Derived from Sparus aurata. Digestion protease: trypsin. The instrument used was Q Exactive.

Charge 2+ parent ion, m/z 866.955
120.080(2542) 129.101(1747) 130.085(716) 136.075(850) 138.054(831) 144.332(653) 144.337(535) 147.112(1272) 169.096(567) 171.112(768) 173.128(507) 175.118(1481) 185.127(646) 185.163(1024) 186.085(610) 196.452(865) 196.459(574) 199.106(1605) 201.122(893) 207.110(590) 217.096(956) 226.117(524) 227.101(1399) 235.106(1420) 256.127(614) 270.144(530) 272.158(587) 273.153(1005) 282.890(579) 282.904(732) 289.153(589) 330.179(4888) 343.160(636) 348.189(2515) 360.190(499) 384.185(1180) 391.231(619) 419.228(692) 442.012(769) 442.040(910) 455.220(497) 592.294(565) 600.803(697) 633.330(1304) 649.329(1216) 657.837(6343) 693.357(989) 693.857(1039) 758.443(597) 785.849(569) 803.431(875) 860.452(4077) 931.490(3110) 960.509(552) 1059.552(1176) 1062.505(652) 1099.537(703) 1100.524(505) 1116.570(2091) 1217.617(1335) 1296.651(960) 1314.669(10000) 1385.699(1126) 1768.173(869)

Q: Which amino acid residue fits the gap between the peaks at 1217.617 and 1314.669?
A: The difference is 97.052, which corresponds to proline (P), residue mass 97.053.

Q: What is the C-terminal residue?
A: Arginine, symbol R.

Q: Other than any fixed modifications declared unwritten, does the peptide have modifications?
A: No, none to report.

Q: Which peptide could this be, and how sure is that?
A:
- FSLAPTGQAGGLTTQQR (prob. 0.99)

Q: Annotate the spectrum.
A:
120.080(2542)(Imm-F) 129.101(1747)(?) 130.085(716)(?) 136.075(850)(?) 138.054(831)(?) 144.332(653)(?) 144.337(535)(?) 147.112(1272)(?) 169.096(567)(internal AP) 171.112(768)(internal GL) 173.128(507)(internal SL-CO) 175.118(1481)(y1) 185.127(646)(internal LA) 185.163(1024)(?) 186.085(610)(internal GQ) 196.452(865)(?) 196.459(574)(?) 199.106(1605)(internal PT) 201.122(893)(internal SL) 207.110(590)(a2) 217.096(956)(b2-H2O) 226.117(524)(?) 227.101(1399)(?) 235.106(1420)(b2) 256.127(614)(internal PTG) 270.144(530)(internal APT) 272.158(587)(internal SLA) 273.153(1005)(?) 282.890(579)(?) 282.904(732)(?) 289.153(589)(?) 330.179(4888)(b3-H2O) 343.160(636)(?) 348.189(2515)(b3) 360.190(499)(?) 384.185(1180)(internal PTGQ) 391.231(619)(a4) 419.228(692)(b4) 442.012(769)(?) 442.040(910)(?) 455.220(497)(internal PTGQA) 592.294(565)(?) 600.803(697)(y12-NH3++) 633.330(1304)(y5) 649.329(1216)(y13-NH3++) 657.837(6343)(y13++) 693.357(989)(y14++) 693.857(1039)(y14++ isotope) 758.443(597)(?) 785.849(569)(?) 803.431(875)(y7) 860.452(4077)(y8) 931.490(3110)(y9) 960.509(552)(?) 1059.552(1176)(y10) 1062.505(652)(?) 1099.537(703)(y11-NH3) 1100.524(505)(?) 1116.570(2091)(y11) 1217.617(1335)(y12) 1296.651(960)(y13-H2O) 1314.669(10000)(y13) 1385.699(1126)(y14) 1768.173(869)(?)